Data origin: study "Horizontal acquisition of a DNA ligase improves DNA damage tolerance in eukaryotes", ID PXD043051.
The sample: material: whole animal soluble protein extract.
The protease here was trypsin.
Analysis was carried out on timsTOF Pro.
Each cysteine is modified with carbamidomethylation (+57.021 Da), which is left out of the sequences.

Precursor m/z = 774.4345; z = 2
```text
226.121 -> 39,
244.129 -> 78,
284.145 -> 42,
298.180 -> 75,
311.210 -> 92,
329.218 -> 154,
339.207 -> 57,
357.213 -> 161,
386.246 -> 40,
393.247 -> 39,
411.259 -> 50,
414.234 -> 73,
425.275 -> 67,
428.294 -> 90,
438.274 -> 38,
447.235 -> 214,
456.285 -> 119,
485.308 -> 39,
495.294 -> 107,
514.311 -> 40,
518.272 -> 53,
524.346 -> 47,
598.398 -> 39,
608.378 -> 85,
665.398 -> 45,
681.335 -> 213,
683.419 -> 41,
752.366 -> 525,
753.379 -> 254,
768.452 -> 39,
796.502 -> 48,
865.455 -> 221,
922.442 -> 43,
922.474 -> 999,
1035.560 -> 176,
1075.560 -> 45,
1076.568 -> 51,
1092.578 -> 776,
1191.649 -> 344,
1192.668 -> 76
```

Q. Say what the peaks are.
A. y4 at 447.235 | y5 +A at 518.272 | y6 +Y at 681.335 | y7 +A at 752.366 | y8 +L at 865.455 | y9 +G at 922.474 | y10 +L at 1035.560 | y11 +G at 1092.578 | y12 +V at 1191.649 | b3 +VGS at 244.129 | b4 +I at 357.213 | b5 +V at 456.285 | b8 +GLG at 683.419 | b9 +L at 796.502 | y11-NH3 at 1075.560 | b3-H2O at 226.121 | b4-H2O at 339.207 | b5-H2O at 438.274 | b6-H2O at 495.294 | b7-H2O at 608.378 | b8-H2O at 665.398 | a4 at 329.218 | y11-NH3 13C at 1076.568

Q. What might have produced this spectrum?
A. VGSIVGLGLAYAGTNR
Confidence in the match: 99%